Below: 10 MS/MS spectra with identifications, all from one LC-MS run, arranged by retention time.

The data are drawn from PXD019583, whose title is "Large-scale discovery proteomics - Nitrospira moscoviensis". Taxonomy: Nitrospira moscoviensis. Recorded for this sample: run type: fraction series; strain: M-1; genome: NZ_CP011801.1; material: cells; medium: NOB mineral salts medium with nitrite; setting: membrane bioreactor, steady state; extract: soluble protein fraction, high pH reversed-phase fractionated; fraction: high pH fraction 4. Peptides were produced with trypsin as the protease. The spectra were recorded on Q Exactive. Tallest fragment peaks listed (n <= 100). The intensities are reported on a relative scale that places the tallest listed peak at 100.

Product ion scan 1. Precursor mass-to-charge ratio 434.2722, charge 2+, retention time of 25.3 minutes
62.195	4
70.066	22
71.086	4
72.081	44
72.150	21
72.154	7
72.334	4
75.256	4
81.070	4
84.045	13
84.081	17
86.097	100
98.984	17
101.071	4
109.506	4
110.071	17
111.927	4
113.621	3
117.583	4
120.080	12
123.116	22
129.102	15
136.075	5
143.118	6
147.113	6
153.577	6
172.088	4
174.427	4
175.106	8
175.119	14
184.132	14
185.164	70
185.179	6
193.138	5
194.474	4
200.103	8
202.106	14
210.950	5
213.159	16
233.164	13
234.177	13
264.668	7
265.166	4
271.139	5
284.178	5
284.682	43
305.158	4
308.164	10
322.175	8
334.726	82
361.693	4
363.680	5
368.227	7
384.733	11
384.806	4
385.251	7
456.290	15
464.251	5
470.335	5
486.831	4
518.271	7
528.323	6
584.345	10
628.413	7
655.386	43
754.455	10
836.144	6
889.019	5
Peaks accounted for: 70.066 -> imm. P | 72.081 -> imm. V | 84.045 -> imm. Q-NH3 | 86.097 -> imm. L/I | 101.071 -> imm. Q | 175.119 -> y1 | 185.164 -> a2 | 200.103 -> internal AQ | 213.159 -> b2 | 271.139 -> internal AQA | 368.227 -> y3-NH3 | 385.251 -> y3 | 456.290 -> y4 | 584.345 -> y5 | 655.386 -> y6 | 754.455 -> y7
Top candidate: LVAQAPLR
Estimated confidence: 99%
Competing matches: none in contention
Calculated monoisotopic mass: 866.5338 Da; Share of listed intensity explained: 43%; From protein: HTH cro/C1-type domain-containing protein (NITMOv2_3106, A0A0K2GEX3); Protein positions: 41-48

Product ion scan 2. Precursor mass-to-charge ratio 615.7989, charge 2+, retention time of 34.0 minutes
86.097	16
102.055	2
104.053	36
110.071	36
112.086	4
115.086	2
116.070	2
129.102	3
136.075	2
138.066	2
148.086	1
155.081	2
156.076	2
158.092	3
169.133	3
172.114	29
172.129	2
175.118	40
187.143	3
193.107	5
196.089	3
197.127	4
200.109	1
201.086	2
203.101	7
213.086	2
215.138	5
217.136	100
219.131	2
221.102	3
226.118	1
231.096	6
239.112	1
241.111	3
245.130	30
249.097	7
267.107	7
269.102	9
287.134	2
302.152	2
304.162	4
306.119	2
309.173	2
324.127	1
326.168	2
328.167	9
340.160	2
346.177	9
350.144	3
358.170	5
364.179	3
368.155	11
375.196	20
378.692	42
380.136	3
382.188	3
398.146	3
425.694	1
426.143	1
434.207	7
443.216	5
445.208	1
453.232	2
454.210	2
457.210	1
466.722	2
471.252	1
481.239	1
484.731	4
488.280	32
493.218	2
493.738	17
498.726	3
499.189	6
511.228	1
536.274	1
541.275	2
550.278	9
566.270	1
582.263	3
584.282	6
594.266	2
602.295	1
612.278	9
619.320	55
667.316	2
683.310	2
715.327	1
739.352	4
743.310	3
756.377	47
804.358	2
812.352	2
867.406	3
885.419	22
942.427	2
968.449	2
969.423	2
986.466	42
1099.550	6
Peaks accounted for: 86.097 -> imm. L/I | 102.055 -> imm. E | 104.053 -> imm. M | 110.071 -> imm. H | 112.086 -> imm. R-NH3 | 158.092 -> y1-NH3 | 175.118 -> y1 | 187.143 -> internal LT-CO | 197.127 -> internal LT-H2O | 201.086 -> internal AE | 203.101 -> internal TE-CO | 213.086 -> internal TE-H2O | 215.138 -> internal LT | 217.136 -> a2 | 231.096 -> internal TE | 239.112 -> internal EH-CO | 245.130 -> b2 | 249.097 -> internal EH-H2O | 267.107 -> internal EH | 287.134 -> y2-NH3 | 304.162 -> y2 | 328.167 -> b3-H2O | 346.177 -> b3 | 350.144 -> internal TEH-H2O | 358.170 -> y3-NH3 | 368.155 -> internal TEH | 375.196 -> y3 | 378.692 -> y6++ | 380.136 -> internal EHM-H2O | 382.188 -> internal HMI | 398.146 -> internal EHM | 434.207 -> y7-H2O++ | 443.216 -> y7++ | 445.208 -> internal MIAE | 457.210 -> b4-H2O | 471.252 -> y4-NH3 | 481.239 -> internal LTEH | 484.731 -> y8-H2O++ | 488.280 -> y4 | 493.738 -> y8++ | 511.228 -> internal EHMI | 541.275 -> y9-H2O++ | 550.278 -> y9++ | 584.282 -> a5 | 594.266 -> b5-H2O | 602.295 -> y5-NH3 | 612.278 -> b5 | 619.320 -> y5 | 715.327 -> a6 | 739.352 -> y6-NH3 | 743.310 -> b6 | 756.377 -> y6 | 867.406 -> y7-H2O | 885.419 -> y7 | 968.449 -> y8-H2O | 986.466 -> y8 | 1099.550 -> y9
Top candidate: MLTEHMIAER
Estimated confidence: 99%
Competing matches: none in contention
Calculated monoisotopic mass: 1229.5897 Da; Share of listed intensity explained: 85%; From protein: DUF465 domain-containing protein (NITMOv2_1470, A0A0K2GBD3); Protein positions: 1-10

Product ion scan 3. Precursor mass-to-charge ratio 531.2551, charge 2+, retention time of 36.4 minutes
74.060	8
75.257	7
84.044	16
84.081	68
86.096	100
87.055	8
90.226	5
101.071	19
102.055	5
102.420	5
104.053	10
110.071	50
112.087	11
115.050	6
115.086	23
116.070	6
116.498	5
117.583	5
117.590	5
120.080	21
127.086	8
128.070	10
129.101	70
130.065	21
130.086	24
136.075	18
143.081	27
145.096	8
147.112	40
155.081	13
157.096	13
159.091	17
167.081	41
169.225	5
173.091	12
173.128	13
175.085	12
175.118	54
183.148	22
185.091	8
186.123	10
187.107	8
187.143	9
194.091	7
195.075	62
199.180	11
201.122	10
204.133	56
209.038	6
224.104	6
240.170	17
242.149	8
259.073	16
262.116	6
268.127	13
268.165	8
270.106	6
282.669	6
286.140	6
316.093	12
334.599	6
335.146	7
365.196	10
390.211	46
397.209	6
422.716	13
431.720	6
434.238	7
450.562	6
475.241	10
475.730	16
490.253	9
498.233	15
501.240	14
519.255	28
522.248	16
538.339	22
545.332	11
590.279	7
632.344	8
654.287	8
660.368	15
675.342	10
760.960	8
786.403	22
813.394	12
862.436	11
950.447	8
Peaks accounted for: 84.044 -> imm. E-H2O | 84.081 -> imm. K-NH3 | 86.096 -> imm. L/I | 101.071 -> a1 | 102.055 -> imm. E | 104.053 -> imm. M | 129.101 -> y1-H2O | 130.086 -> y1-NH3 | 147.112 -> y1 | 159.091 -> imm. W | 186.123 -> y2-H2O | 187.107 -> y2-NH3 | 204.133 -> y2 | 259.073 -> b2-NH3 | 268.165 -> internal GPI | 316.093 -> b3-NH3 | 365.196 -> y6++ | 390.211 -> y3 | 501.240 -> y4-H2O | 519.255 -> y4 | 522.248 -> parent-H2O++ | 632.344 -> y5 | 654.287 -> b6-H2O | 786.403 -> y7
Top candidate: QM[Oxidation]GPIEWGK
Estimated confidence: 99%
Competing matches: none in contention
Calculated monoisotopic mass: 1060.5012 Da; Share of listed intensity explained: 43%; From protein: Cytochrome ubiquinol oxidase subunit I (NITMOv2_3643, A0A0K2GGF2); Protein positions: 523-531

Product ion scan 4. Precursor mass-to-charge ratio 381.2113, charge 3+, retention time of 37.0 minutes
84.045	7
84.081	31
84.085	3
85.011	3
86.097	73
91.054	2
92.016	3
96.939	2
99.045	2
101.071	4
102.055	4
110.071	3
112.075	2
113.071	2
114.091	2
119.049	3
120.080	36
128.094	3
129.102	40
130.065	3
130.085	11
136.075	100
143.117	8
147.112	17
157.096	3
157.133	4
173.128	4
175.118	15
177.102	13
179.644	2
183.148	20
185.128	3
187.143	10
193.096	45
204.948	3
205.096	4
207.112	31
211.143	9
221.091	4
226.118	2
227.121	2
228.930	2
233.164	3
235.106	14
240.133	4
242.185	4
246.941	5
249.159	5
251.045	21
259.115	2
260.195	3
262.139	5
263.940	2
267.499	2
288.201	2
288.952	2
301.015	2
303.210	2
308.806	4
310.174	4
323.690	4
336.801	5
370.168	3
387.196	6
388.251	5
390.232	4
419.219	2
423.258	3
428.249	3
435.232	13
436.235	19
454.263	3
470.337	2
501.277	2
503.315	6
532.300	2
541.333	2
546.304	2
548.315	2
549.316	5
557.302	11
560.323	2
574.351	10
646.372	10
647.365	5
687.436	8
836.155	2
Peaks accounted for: 84.081 -> imm. K-NH3 | 86.097 -> imm. L/I | 129.102 -> y1-H2O | 130.085 -> y1-NH3 | 136.075 -> imm. Y | 147.112 -> y1 | 193.096 -> a2 | 221.091 -> b2 | 262.139 -> y2 | 390.232 -> y3 | 428.249 -> internal ALKD | 503.315 -> y4 | 574.351 -> y5 | 687.436 -> y6
Top candidate: GYAYLALKDK
Estimated confidence: 99%
Competing matches: none in contention
Calculated monoisotopic mass: 1140.6179 Da; Share of listed intensity explained: 47%; From protein: Putative Tol-Pal system protein YbgF (Modular protein) (NITMOv2_3694, A0A0K2GGL8); Protein positions: 486-495

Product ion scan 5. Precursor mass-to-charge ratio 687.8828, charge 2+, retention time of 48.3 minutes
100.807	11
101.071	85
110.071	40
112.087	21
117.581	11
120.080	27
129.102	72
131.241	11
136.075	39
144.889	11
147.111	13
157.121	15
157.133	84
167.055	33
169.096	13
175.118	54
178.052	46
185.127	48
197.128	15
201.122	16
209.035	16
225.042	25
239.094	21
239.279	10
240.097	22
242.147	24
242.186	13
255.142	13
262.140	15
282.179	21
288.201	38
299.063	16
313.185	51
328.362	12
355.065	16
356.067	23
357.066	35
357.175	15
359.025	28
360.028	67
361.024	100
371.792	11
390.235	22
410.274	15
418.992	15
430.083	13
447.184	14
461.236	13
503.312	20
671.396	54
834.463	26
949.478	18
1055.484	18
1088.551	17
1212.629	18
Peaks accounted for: 101.071 -> imm. Q | 129.102 -> y1-H2O | 136.075 -> imm. Y | 147.111 -> y1 | 157.133 -> a2 | 185.127 -> b2 | 262.140 -> y2 | 282.179 -> internal PAL | 313.185 -> b3 | 357.175 -> internal QID | 390.235 -> y3 | 410.274 -> internal PALK | 447.184 -> internal DYPA | 503.312 -> y4 | 671.396 -> y6 | 834.463 -> y7 | 949.478 -> y8
Top candidate: ALQIDYPALKDK
Estimated confidence: 99%
Competing matches: none in contention
Calculated monoisotopic mass: 1373.7555 Da; Share of listed intensity explained: 40%; From protein: YokE-like PH domain-containing protein (NITMOv2_0928, A0A0K2G9U2); Protein positions: 28-39

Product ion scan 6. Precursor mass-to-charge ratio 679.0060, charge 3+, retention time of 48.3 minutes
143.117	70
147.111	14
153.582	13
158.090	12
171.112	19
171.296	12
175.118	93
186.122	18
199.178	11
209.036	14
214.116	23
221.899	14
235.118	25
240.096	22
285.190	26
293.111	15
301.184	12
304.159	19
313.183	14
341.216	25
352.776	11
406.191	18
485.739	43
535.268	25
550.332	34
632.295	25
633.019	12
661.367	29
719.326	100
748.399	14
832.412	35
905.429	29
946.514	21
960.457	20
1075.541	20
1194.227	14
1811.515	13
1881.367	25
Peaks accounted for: 143.117 -> a2 | 158.090 -> y1-NH3 | 171.112 -> b2 | 175.118 -> y1 | 235.118 -> internal PH | 304.159 -> y2 | 313.183 -> internal AAGI | 632.295 -> y5 | 719.326 -> y6 | 832.412 -> y7 | 946.514 -> b11 | 960.457 -> y8 | 1075.541 -> b12
Top candidate: GLGTAPHAAGIEQLSAQEER
Estimated confidence: 90%
Competing matches: none in contention
Calculated monoisotopic mass: 2034.0130 Da; Share of listed intensity explained: 49%; From protein: Transcriptional regulatory protein DevR (DosR) (devR, A0A0K2G6X7); Protein positions: 146-165

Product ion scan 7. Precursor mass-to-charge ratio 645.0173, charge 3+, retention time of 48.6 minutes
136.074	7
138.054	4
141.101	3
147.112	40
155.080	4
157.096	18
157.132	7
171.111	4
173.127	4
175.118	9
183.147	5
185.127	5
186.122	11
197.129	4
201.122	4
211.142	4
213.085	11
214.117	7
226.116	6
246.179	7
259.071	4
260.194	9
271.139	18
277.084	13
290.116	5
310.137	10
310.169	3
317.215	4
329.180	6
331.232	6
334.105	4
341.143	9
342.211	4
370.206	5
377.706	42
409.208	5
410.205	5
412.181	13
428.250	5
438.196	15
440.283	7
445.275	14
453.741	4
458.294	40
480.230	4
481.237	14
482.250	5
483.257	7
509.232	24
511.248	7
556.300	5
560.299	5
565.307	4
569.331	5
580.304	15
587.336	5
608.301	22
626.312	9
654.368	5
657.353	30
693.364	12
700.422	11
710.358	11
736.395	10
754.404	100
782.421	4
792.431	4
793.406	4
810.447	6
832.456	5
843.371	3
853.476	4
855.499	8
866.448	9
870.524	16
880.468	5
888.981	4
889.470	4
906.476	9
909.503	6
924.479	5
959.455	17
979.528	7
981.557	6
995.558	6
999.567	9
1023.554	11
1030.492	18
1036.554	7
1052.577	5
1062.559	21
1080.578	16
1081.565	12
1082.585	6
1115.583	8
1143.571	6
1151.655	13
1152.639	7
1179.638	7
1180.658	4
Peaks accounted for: 147.112 -> y1 | 157.096 -> b2 | 246.179 -> y2 | 271.139 -> b3 | 310.137 -> internal PPD | 317.215 -> y3 | 329.180 -> y6++ | 341.143 -> internal PDQ | 342.211 -> a4 | 370.206 -> b4 | 377.706 -> y7++ | 409.208 -> internal VPPD | 412.181 -> internal PDQA | 428.250 -> y4-NH3 | 438.196 -> internal PPDQ | 445.275 -> y4 | 481.237 -> b5-NH3 | 509.232 -> internal PPDQA | 511.248 -> internal PDQAV | 560.299 -> y5 | 608.301 -> internal PPDQAV | 654.368 -> b6 | 657.353 -> y6 | 736.395 -> y7-H2O | 754.404 -> y7 | 782.421 -> y14++ | 853.476 -> y8 | 866.448 -> b8 | 880.468 -> y16-NH3++ | 888.981 -> y16++ | 979.528 -> b9 | 1052.577 -> a10 | 1062.559 -> b10-H2O | 1080.578 -> b10 | 1151.655 -> a11 | 1179.638 -> b11
Top candidate: GVNVQRPDLTVPPDQAVK
Estimated confidence: 99%
Competing matches: none in contention
Calculated monoisotopic mass: 1932.0429 Da; Share of listed intensity explained: 52%; From protein: Putative dihem cytochrome c (NITMOv2_0741, A0A0K2G990); Protein positions: 221-238

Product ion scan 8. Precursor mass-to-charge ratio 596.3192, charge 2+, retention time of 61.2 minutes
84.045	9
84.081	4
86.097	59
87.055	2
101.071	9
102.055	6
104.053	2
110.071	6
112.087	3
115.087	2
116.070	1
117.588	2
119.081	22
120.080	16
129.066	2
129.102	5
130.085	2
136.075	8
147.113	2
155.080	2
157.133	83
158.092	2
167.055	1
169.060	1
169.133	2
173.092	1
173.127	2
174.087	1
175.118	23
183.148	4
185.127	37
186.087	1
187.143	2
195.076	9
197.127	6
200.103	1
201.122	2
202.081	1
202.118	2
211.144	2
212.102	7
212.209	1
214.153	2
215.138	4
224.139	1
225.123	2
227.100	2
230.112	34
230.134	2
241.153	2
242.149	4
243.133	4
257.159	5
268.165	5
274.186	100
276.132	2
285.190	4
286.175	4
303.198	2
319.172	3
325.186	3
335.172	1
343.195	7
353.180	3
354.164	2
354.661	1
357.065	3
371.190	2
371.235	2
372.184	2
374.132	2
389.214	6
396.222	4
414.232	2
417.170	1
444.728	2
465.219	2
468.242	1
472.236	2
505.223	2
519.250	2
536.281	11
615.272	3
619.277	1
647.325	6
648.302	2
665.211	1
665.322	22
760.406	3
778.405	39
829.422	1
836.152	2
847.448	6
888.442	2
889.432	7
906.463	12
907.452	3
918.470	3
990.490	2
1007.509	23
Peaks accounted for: 84.045 -> imm. E-H2O | 86.097 -> imm. L/I | 101.071 -> imm. Q | 102.055 -> imm. E | 112.087 -> imm. R-NH3 | 120.080 -> imm. F | 157.133 -> a2 | 158.092 -> y1-NH3 | 175.118 -> y1 | 185.127 -> b2 | 187.143 -> internal IT-CO | 197.127 -> internal IT-H2O | 202.118 -> internal TQ-CO | 212.102 -> internal TQ-H2O | 214.153 -> internal QL-CO | 215.138 -> internal IT | 225.123 -> internal LE-H2O | 230.112 -> internal TQ | 242.149 -> internal QL | 243.133 -> internal LE | 257.159 -> y2-NH3 | 268.165 -> b3-H2O | 274.186 -> y2 | 286.175 -> b3 | 325.186 -> internal ITQ-H2O | 343.195 -> internal ITQ | 353.180 -> internal QLE-H2O | 371.190 -> internal QLE | 372.184 -> y3-NH3 | 389.214 -> y3 | 396.222 -> b4-H2O | 414.232 -> b4 | 444.728 -> y7-H2O++ | 472.236 -> internal TQLE | 505.223 -> internal LEFD | 519.250 -> y4-NH3 | 536.281 -> y4 | 665.322 -> y5 | 778.405 -> y6 | 889.432 -> y7-NH3 | 906.463 -> y7 | 990.490 -> y8-NH3 | 1007.509 -> y8
Top candidate: AITQLEFDVR
Estimated confidence: 99%
Competing matches: none in contention
Calculated monoisotopic mass: 1190.6295 Da; Share of listed intensity explained: 79%; From protein: peptidylprolyl isomerase (NITMOv2_4628, A0A0K2GJH1); Protein positions: 43-52

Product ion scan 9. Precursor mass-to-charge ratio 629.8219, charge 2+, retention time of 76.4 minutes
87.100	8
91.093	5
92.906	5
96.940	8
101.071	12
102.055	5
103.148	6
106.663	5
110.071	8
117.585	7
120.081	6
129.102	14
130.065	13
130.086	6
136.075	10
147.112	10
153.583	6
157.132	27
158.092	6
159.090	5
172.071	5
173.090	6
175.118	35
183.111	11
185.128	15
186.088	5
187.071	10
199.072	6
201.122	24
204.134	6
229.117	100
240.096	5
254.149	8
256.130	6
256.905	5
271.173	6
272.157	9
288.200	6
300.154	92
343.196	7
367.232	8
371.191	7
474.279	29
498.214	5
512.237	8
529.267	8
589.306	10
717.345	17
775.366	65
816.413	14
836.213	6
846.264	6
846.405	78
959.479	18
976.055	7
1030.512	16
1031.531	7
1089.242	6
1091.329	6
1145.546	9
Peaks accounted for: 102.055 -> imm. E | 157.132 -> internal AL-CO | 158.092 -> y1-NH3 | 159.090 -> imm. W | 175.118 -> y1 | 185.128 -> internal AL | 187.071 -> internal DA | 201.122 -> a2 | 229.117 -> b2 | 271.173 -> y2-NH3 | 272.157 -> a3 | 288.200 -> y2 | 300.154 -> b3 | 371.191 -> internal DALA | 474.279 -> y3 | 589.306 -> y4 | 775.366 -> y6 | 846.405 -> y7 | 959.479 -> y8 | 1030.512 -> y9 | 1145.546 -> y10
Top candidate: LDALAGEDWLR
Estimated confidence: 99%
Competing matches: none in contention
Calculated monoisotopic mass: 1257.6354 Da; Share of listed intensity explained: 66%; From protein: Putative Na+/H+ antiporter (NITMOv2_2038, A0A0K2GBY3); Protein positions: 438-448

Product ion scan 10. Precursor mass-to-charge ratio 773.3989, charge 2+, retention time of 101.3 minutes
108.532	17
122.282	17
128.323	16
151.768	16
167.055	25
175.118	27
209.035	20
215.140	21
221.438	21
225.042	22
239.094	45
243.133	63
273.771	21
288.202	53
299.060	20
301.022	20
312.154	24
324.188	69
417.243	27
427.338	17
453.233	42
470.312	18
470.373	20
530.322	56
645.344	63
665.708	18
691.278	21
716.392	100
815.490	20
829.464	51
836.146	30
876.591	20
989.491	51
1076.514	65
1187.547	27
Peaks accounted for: 175.118 -> y1 | 243.133 -> internal LE | 288.202 -> y2 | 324.188 -> b3-NH3 | 417.243 -> y3 | 453.233 -> b4-NH3 | 530.322 -> y4 | 645.344 -> y5 | 716.392 -> y6 | 829.464 -> y7 | 989.491 -> y8 | 1076.514 -> y9 | 1187.547 -> y10-H2O
Top candidate: QVLESC[Carbamidomethyl]LADLELR
Estimated confidence: 99%
Competing matches: none in contention
Calculated monoisotopic mass: 1544.7868 Da; Share of listed intensity explained: 60%; From protein: CBS domain-containing protein (NITMOv2_1283, A0A0K2G9R5); Protein positions: 128-140